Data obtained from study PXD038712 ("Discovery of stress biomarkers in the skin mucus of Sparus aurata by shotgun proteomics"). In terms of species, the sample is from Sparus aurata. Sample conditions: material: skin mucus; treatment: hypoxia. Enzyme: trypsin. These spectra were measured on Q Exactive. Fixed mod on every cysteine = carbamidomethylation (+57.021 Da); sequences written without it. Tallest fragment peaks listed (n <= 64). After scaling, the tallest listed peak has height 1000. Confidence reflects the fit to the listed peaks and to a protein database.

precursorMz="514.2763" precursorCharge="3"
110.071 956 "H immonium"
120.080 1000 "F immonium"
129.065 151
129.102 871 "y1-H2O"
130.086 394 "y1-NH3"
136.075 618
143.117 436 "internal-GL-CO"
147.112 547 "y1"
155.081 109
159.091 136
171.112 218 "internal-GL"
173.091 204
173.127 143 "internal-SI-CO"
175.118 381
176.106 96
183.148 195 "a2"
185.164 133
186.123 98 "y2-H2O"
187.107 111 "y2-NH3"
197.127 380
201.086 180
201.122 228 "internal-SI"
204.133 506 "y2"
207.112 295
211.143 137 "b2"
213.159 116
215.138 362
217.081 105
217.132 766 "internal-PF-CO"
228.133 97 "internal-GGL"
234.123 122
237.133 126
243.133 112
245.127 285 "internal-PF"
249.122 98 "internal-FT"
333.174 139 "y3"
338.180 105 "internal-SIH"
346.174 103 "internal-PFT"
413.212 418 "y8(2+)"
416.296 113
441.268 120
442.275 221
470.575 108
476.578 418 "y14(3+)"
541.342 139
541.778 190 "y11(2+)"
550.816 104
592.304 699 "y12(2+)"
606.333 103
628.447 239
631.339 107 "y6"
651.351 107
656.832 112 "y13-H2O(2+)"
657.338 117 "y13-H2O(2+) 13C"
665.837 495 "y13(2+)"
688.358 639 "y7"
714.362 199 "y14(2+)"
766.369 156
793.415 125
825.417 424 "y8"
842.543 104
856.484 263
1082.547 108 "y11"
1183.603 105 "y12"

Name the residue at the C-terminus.
Lysine, symbol K.

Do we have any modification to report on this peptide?
No, none.

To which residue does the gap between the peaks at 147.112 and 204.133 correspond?
They sit 57.021 apart, and that matches glycine (G) (residue mass 57.021).

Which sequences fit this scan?
IPFTGSIHGGLQEGK, probability 99%